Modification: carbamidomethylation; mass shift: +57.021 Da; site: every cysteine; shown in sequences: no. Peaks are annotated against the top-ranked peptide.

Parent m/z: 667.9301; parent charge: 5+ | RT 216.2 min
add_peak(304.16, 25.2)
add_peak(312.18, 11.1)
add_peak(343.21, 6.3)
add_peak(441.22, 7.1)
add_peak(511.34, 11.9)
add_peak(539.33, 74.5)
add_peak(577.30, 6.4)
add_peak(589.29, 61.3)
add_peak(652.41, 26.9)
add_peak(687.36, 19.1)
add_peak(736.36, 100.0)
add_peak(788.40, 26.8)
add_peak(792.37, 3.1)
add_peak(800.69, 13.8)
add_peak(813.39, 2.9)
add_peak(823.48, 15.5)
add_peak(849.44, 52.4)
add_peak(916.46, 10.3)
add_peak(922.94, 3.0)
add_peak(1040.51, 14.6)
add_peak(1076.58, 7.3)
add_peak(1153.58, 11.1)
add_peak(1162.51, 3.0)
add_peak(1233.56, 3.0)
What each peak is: y2+ at 312.18 | b3+ at 343.21 | y3+ at 441.22 | a5+ at 511.34 | b5+ at 539.33 | b6+ at 652.41 | y5+ at 687.36 | y6+ at 788.40 | y20+++ at 800.69 | b8+ at 823.48 | y7+ at 916.46 | y15++ at 922.94 | y10+ at 1233.56
Putative peptide: SRVPVINGLSDESHPCQLLADMQTFVEHR
Estimated confidence: high
Mods: only the fixed ones
Monoisotopic mass: 3334.6187 Da
Species: Pseudomonas putida
Probably mixed in: GASGQAVQNLNILFGLDER/3 at m/z 668.02, with y2+ at 304.16 | y5+ at 589.29 | y6+ at 736.36 | y7+ at 849.44 | b11+ at 1040.51

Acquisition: Organism(s): Pseudomonas putida KT2440. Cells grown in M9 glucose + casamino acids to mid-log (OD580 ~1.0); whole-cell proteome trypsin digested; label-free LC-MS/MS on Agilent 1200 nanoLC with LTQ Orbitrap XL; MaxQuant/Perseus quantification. Experimental condition: strain: PaW85 (KT2440 isogenic); material: whole cells; genotype: truA deletion; medium: M9 glucose + casamino acids; time: mid-log phase. Peptides were produced with trypsin as the protease. The peptides were measured on LTQ Orbitrap XL.